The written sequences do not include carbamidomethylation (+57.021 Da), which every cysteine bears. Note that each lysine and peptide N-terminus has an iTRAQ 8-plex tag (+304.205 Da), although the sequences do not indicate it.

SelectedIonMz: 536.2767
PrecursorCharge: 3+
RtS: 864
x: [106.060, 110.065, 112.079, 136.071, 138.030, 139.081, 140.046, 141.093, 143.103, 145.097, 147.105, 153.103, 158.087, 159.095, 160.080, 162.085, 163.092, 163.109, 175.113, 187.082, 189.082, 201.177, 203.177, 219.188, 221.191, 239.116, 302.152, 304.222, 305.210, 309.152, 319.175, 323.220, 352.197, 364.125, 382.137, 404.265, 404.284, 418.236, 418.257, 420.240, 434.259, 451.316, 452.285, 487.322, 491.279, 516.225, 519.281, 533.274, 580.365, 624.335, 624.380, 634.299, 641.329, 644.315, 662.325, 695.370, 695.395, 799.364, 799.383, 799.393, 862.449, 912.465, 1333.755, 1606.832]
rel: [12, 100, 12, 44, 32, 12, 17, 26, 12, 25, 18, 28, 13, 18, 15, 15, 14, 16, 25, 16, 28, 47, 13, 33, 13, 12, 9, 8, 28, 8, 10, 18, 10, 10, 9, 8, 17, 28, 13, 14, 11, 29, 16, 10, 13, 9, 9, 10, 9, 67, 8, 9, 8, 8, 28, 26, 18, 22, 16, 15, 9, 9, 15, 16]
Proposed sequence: FGDAIHEDVGSR - 99%
Modified residues: only the fixed ones
Monoisotopic mass: 1605.8054 Da
Matched intensity: 21%
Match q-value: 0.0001
From protein: Eukaryotic translation initiation factor 3 subunit G (Ahy_A05g025397, A0A445D8K7)
Position in protein: 79-90
Protein's organism: Arachis hypogaea
Assigned peaks: 302.152 y3-17 | 319.175 y3 | 418.236 y4 | 452.285 b1 | 533.274 y5 | 624.335 b3 | 644.315 y6-18 | 662.325 y6 | 695.370 b4 | 799.364 y7 | 912.465 y8 | 1606.832 precursor

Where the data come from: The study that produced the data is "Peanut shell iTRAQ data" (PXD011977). Taxon: Arachis hypogaea. Experimental condition: run type: fraction series; material: shell; extract: high-pH reversed-phase peptide fraction; itraq channels: mixed treatment conditions. Digestion: trypsin. MS/MS acquired on TripleTOF 5600.